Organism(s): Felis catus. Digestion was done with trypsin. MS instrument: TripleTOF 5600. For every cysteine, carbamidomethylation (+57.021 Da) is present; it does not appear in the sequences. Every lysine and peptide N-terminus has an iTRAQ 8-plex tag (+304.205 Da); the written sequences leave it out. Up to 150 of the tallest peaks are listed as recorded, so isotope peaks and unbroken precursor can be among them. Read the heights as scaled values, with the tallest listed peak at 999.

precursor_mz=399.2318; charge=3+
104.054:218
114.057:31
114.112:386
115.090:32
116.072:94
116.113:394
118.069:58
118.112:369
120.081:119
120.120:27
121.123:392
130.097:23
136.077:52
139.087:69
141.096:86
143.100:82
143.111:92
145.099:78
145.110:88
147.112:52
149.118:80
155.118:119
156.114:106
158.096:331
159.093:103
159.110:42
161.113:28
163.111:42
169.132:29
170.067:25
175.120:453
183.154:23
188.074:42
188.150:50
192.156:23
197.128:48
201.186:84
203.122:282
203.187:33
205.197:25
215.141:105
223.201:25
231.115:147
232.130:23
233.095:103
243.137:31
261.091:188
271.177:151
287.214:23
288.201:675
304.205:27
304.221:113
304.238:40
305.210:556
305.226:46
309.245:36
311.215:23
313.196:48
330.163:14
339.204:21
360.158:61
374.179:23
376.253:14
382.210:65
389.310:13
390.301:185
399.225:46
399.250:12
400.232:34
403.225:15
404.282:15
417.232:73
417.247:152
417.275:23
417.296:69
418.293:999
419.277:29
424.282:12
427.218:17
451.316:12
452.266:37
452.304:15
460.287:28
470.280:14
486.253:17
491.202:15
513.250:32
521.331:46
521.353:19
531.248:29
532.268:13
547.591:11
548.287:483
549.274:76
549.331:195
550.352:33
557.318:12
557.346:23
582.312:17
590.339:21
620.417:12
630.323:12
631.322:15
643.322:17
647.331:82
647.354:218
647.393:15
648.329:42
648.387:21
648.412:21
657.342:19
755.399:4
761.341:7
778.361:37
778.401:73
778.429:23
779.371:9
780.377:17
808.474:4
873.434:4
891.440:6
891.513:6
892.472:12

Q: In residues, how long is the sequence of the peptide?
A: Number of residues: 7.

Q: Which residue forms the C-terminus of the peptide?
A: The residue is arginine (R).

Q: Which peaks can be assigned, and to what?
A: y_1 +R 175.120; y_2 +I 288.201; y_3 +E 417.247; y_4 +M 548.287; y_5 +V 647.354; y_6 +M 778.401; b_1 +L 418.293; b_2 +M 549.331; b_3 +V 648.412; y_2-NH3 271.177; y_5-NH3 630.323; a_1 390.301; a_3 620.417; int. MV-CO 203.122; int. MV 231.115; int. ME-CO 233.095; int. ME 261.091; int. VME 360.158; int. MVME 491.202; imm. M 104.054; reporter ion 114.112; reporter ion 116.113; reporter ion 118.112; reporter ion 120.120; reporter ion 121.123

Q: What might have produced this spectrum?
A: LMVMEIR
Est. probability: 0.99
Close rivals: nothing close

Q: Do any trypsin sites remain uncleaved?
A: It has none.